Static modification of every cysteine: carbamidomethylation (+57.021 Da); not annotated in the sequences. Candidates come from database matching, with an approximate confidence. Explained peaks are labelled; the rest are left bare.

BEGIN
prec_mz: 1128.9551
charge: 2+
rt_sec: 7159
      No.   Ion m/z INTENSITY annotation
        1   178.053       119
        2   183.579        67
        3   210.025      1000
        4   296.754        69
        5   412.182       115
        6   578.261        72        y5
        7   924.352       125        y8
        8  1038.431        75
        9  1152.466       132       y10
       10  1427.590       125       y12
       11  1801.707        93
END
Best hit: GADNVDEEFQDLCDACEAAK - possible

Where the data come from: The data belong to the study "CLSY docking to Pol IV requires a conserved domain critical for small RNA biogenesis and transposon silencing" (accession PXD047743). Organism: Arabidopsis thaliana. The sample: material: flowers, immunoprecipitated. The enzyme used for digestion was trypsin. Instrument | Q Exactive.